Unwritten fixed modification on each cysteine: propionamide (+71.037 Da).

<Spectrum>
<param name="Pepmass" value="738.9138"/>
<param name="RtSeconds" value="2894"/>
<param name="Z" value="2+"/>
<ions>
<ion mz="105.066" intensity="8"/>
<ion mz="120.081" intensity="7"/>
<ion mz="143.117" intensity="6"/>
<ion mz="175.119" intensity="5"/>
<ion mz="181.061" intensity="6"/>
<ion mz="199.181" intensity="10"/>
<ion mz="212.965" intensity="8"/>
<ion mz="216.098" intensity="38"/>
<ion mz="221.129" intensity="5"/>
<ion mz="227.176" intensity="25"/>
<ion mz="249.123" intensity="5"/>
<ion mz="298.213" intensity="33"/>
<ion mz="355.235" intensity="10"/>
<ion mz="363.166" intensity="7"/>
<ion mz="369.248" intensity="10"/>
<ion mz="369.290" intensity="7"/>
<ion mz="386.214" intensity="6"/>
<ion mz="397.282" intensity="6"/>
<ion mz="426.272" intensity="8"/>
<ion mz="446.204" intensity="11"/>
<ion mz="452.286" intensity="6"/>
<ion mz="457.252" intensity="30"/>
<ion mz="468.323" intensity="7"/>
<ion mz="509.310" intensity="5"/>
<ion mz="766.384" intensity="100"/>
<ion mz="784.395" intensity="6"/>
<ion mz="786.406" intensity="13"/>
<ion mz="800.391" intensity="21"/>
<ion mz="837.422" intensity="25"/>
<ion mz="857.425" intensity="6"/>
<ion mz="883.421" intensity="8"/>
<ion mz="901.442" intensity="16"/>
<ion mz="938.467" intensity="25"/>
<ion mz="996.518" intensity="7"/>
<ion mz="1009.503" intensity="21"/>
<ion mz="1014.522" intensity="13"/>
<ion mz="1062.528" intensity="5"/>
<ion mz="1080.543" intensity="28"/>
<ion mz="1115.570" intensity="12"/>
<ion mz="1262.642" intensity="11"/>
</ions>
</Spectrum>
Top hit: LLAVAATAPPDAPNR [0.99]
Elemental formula: C65H109N19O20 | Calculated monoisotopic mass: 1475.8096 Da | Precursor error: +2.3 ppm | Backbone bonds with an ion: 10 of 14 | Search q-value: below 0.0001 | Protein match: Vinculin (VCL, A0ABI0NNT6) | Position in protein: 608-622 | Taxon: Bos taurus | Neutral mass: 1475.813 Da
Assignments:
y1	175.119
y3	386.214
y4	457.252
y7	766.384
y8	837.422
y9	938.467
y10	1009.503
y11	1080.543
b2	227.176
b3	298.213
b4	397.282
b5	468.323
y11-H2O	1062.528
a2	199.181
internal LAVA	355.235

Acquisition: Species: Bos taurus. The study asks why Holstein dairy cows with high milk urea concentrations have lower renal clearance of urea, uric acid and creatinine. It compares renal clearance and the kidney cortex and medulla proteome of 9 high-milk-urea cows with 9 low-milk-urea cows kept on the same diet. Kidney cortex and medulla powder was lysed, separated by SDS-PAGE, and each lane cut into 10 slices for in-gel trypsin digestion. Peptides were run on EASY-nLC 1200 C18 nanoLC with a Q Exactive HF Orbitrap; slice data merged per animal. The protein sample was treated with trypsin for digestion. MS/MS acquired on Q Exactive HF.